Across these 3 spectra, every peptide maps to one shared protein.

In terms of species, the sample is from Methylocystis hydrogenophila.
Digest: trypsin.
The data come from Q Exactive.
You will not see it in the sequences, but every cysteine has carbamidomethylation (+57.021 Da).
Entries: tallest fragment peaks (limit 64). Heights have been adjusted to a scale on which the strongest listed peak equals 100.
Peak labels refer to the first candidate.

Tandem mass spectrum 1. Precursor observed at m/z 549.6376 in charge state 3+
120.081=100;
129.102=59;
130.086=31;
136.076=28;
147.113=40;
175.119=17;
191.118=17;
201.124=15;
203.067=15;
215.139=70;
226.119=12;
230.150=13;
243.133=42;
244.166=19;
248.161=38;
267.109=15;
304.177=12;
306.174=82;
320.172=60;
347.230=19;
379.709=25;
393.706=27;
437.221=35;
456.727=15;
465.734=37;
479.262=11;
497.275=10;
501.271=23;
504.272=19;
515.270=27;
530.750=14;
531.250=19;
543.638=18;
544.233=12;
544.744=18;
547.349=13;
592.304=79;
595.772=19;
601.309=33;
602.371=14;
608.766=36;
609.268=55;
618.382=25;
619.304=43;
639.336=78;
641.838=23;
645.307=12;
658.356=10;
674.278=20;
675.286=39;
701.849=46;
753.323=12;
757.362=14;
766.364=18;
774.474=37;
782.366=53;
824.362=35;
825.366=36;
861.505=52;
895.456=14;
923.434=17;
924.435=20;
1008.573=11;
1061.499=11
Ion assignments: 147.113 (y1 +K), 248.161 (y2 +T), 347.230 (y3 +V), 547.349 (y5 +TV), 618.382 (y6 +A), 774.474 (y8 +GV), 861.505 (y9 +S), 1008.573 (y10 +F), 304.177 (b2 +FR), 639.336 (b5 +PTH), 320.172 (b5++), 393.706 (b6++ +F), 437.221 (b7++ +S), 465.734 (b8++ +G), 515.270 (b9++ +V), 601.309 (b11++ +AT), 129.102 (y1-H2O), 130.086 (y1-NH3), 230.150 (y2-H2O), 215.139 (y4-NH3++), 456.727 (b8-H2O++), 592.304 (b11-H2O++), 641.838 (b12-H2O++), 543.638 (prec-H2O+++), 201.124 (internal TV), 120.081 (imm. F)
Putative IDs:
1) FRPTHFSGVATVVTK: 99%

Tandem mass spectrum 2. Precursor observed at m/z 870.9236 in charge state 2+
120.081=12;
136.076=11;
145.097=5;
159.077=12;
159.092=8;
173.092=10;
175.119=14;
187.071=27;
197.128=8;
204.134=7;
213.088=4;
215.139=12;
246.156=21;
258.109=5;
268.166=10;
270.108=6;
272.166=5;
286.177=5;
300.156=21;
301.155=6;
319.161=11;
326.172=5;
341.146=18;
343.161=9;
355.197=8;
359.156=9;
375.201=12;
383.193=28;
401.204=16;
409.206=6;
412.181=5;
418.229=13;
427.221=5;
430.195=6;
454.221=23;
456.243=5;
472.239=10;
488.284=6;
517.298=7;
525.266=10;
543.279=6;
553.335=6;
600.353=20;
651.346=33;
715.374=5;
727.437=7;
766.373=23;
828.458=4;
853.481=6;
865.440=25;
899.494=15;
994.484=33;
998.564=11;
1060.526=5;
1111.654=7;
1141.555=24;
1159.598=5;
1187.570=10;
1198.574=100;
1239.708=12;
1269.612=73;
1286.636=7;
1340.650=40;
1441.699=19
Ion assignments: 175.119 (y1 +R), 246.156 (y2 +A), 375.201 (y3 +E), 488.284 (y4 +L), 651.346 (y5 +Y), 766.373 (y6 +D), 865.440 (y7 +V), 994.484 (y8 +E), 1141.555 (y9 +F), 1198.574 (y10 +G), 1269.612 (y11 +A), 1340.650 (y12 +A), 1441.699 (y13 +T), 187.071 (b2 +DA), 300.156 (b3 +L), 401.204 (b4 +T), 472.239 (b5 +A), 543.279 (b6 +A), 383.193 (b4-H2O), 525.266 (b6-H2O), 159.077 (a2), 145.097 (internal TA-CO), 173.092 (internal TA), 197.128 (internal LT-H2O), 215.139 (internal LT), 268.166 (internal ALT-H2O), 286.177 (internal ALT), 120.081 (imm. F), 136.076 (imm. Y)
Putative IDs:
1) DALTAAGFEVDYLEAR: 99%

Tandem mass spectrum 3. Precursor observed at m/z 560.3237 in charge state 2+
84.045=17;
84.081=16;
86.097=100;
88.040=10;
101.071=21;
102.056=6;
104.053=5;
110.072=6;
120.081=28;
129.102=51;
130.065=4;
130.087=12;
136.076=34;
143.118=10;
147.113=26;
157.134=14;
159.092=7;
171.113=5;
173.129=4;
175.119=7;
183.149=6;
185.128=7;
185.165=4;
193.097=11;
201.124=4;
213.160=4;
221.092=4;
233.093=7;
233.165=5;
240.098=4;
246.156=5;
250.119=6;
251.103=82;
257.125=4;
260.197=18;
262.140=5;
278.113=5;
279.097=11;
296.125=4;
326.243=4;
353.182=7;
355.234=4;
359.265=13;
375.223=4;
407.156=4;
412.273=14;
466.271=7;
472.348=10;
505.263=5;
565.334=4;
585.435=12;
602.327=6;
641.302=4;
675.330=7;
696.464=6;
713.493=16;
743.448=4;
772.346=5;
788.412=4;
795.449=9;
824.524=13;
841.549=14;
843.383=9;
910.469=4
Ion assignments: 147.113 (y1 +K), 260.197 (y2 +I), 359.265 (y3 +V), 472.348 (y4 +L), 585.435 (y5 +L), 713.493 (y6 +Q), 841.549 (y7 +Q), 279.097 (b2 +DY), 407.156 (b3 +Q), 129.102 (y1-H2O), 130.087 (y1-NH3), 696.464 (y6-NH3), 824.524 (y7-NH3), 88.040 (a1), 251.103 (a2), 185.165 (internal LV-CO), 213.160 (internal LV), 257.125 (internal QQ), 326.243 (internal LLV), 355.234 (internal QLL), 84.045 (imm. Q-NH3), 84.081 (imm. K-NH3), 86.097 (imm. L/I), 101.071 (imm. Q), 136.076 (imm. Y)
Putative IDs:
1) DYQQLLVIK: 99%
Probably mixed in: IAYKPGLFLNADLDK (3+, m/z 559.98): 185.128 (b2), 262.140 (y2), 375.223 (y3), 675.330 (y6), 743.448 (b7), 788.412 (y7)

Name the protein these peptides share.
Pantothenate synthetase (panC, A0A3G8M841, Methylocystis rosea).

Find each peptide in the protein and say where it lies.
FRPTHFSGVATVVTK (125-139), DYQQLLVIK (155-163), DALTAAGFEVDYLEAR (233-248).

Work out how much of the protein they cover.
A total of 40 of 285 residues (14%).